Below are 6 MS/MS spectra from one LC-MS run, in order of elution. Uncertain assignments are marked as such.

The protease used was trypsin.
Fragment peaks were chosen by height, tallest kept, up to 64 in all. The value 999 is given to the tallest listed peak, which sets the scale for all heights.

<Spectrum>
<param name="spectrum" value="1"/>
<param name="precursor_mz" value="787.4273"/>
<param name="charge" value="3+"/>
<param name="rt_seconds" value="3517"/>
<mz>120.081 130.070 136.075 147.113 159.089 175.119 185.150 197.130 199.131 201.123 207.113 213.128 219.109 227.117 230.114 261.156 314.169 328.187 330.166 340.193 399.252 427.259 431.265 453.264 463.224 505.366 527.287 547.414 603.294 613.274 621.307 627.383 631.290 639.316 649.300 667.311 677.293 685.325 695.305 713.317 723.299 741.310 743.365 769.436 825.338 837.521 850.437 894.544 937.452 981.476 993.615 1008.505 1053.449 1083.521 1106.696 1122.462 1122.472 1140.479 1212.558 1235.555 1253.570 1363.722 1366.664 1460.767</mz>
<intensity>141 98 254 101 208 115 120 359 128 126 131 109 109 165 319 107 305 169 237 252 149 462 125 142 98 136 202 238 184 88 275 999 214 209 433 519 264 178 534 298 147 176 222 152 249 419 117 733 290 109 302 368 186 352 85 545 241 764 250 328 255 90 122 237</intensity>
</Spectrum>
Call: SLDHDQELDSILVGPIPVGINK isolated at M+1
Probability: 0.99
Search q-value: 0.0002
Residues the ladder does not order: S1-L2, D3-E7, L8-D9, P15-I16, P17-V18, G19-I20
Peak assignments: 147.113 [y1] | 261.156 [y2] | 431.265 [y4] | 627.383 [y6] | 837.521 [y8] | 894.544 [y9] | 993.615 [y10] | 1106.696 [y11] | 201.123 [b2] | 825.338 [b7] | 1053.449 [b9] | 1140.479 [b10] | 1253.570 [b11] | 1366.664 [b12] | 1122.472 [b10-H2O] | 1235.555 [b11-H2O]

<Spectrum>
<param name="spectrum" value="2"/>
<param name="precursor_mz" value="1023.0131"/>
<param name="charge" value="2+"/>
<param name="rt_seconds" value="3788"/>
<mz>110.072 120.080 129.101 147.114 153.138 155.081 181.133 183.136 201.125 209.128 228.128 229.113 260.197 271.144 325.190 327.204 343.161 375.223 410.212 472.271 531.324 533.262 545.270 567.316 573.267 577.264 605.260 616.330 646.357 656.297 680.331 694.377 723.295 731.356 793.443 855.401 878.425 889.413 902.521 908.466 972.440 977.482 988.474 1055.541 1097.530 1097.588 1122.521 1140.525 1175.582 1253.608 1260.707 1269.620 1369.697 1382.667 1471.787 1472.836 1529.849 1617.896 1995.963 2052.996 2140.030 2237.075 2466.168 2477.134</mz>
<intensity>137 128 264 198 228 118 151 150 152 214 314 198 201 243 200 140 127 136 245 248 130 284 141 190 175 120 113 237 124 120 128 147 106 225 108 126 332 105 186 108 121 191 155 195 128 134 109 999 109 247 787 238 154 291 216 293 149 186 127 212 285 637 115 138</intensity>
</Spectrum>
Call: GPAPLNLEIPAYEFDGDKV
Probability: 0.90
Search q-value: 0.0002
Termini: one end was not made by the enzyme
Residues the ladder does not order: G1-P2, A3-L7, P10-A11, Y12-E13, D15-V19
Peak assignments: 533.262 [y5] | 680.331 [y6] | 972.440 [y8] | 1140.525 [y10] | 1253.608 [y11] | 1382.667 [y12] | 155.081 [b2] | 1122.521 [y10-H2O] | 646.357 [b7-NH3] | 120.080 [imm F]

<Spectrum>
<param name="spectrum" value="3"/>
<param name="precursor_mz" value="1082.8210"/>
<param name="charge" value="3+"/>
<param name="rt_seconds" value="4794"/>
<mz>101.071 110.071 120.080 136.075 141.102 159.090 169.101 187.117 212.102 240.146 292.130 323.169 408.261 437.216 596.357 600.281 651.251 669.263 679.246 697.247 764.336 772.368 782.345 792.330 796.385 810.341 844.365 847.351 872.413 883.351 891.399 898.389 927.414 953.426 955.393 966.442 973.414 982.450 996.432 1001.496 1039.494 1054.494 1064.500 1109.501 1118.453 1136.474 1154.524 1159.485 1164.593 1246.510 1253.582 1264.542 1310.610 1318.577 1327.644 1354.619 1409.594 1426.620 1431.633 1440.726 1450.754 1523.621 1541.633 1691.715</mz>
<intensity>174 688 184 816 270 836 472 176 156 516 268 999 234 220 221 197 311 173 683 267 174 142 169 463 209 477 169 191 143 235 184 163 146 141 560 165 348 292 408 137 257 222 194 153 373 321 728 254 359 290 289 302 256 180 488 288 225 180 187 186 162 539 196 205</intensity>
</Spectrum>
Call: NDM[Oxidation]VQFFGEQLEGYAFTVN[Deamidated]GWVQSYGSR
Probability: 0.75
Peak assignments: 796.385 [y7] | 1039.494 [y9] | 1154.524 [y10] | 1253.582 [y11] | 1354.619 [y12] | 898.389 [b7] | 955.393 [b8] | 891.399 [b8-CH4SO] | 292.130 [int GYA] | 101.071 [imm Q] | 120.080 [imm F] | 136.075 [imm Y] | 159.090 [imm W]

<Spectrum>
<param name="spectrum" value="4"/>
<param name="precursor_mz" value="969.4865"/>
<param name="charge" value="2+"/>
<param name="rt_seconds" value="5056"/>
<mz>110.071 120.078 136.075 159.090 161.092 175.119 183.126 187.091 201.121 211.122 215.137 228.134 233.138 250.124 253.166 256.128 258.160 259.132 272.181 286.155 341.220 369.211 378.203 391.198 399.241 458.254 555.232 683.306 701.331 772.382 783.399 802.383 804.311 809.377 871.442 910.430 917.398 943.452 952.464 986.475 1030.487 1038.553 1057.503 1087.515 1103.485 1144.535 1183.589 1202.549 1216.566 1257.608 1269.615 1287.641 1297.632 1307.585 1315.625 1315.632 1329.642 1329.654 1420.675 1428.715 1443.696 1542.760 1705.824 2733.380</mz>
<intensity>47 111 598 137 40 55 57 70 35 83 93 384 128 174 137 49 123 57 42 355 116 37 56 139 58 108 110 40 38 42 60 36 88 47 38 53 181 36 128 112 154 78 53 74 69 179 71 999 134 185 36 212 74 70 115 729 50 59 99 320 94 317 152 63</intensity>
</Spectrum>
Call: VWLSFTHDTDILNYLT
Probability: 0.99
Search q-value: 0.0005
Termini: one end was not made by the enzyme
Residues the ladder does not order: V1-W2, S4-H7, L15-T16
Peak assignments: 286.155 [b2] | 399.241 [b3] | 871.442 [b7] | 986.475 [b8] | 1087.515 [b9] | 1202.549 [b10] | 1315.632 [b11] | 1428.715 [b12] | 1542.760 [b13] | 1705.824 [b14] | 215.137 [y2-H2O] | 378.203 [y3-H2O] | 1297.632 [b11-H2O] | 258.160 [a2] | 1287.641 [a11] | 228.134 [int LN] | 341.220 [int ILN] | 391.198 [int LNY] | 110.071 [imm H] | 136.075 [imm Y] | 159.090 [imm W]

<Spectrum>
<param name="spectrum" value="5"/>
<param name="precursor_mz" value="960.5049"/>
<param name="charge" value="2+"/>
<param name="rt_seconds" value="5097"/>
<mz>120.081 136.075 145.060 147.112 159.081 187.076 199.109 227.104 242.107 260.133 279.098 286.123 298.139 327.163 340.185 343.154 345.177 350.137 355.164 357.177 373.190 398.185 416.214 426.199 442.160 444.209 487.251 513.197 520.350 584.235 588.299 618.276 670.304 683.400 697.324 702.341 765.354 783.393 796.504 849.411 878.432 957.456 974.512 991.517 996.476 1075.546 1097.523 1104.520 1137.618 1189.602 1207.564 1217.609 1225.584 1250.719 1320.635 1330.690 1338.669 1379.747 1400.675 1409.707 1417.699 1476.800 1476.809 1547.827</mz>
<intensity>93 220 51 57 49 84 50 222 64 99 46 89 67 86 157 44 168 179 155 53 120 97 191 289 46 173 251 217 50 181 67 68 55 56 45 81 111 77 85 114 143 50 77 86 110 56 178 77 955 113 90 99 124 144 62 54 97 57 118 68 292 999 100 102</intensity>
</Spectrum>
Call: SN[Deamidated]GLAPEIPEDLYFLIK
Probability: 0.95
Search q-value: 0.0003
Residues the ladder does not order: S1-L4, P9-D11, F14-I16
Peak assignments: 147.112 [y1] | 520.350 [y4] | 683.400 [y5] | 796.504 [y6] | 1137.618 [y9] | 1250.719 [y10] | 1379.747 [y11] | 1476.800 [y12] | 1547.827 [y13] | 444.209 [b5] | 670.304 [b7] | 783.393 [b8] | 1400.675 [b13] | 355.164 [b4-H2O] | 426.199 [b5-H2O] | 416.214 [a5] | 199.109 [int PE-CO] | 227.104 [int PE] | 298.139 [int APE] | 340.185 [int PEI] | 357.177 [int N[Deamidated]GLA] | 618.276 [int PEDLY] | 120.081 [imm F] | 136.075 [imm Y]

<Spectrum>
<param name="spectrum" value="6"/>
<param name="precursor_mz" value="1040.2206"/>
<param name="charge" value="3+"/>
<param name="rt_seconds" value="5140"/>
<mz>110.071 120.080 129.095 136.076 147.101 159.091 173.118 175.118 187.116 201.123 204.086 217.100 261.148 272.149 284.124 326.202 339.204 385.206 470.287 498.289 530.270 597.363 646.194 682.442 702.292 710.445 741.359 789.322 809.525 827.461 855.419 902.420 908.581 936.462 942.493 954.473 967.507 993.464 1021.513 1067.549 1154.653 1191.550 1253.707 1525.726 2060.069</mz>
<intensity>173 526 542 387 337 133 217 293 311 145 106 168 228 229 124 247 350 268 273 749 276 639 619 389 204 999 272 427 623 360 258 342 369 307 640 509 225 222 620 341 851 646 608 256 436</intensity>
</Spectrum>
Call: HTM[Oxidation]EIINVLTDQNPLQVIVDAIINSGPR isolated at M+2
Probability: 0.85
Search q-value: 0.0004
Residues the ladder does not order: H1-I6, T10-N13, P14-Q16, I18-V19, A21-I23, N24-P27
Peak assignments: 175.118 [y1] | 530.270 [y5] | 827.461 [y8] | 942.493 [y9] | 1154.653 [y11] | 1253.707 [y12] | 741.359 [b6] | 855.419 [b7] | 954.473 [b8] | 1067.549 [b9] | 1525.726 [b13] | 936.462 [b8-H2O] | 339.204 [int PLQ] | 110.071 [imm H]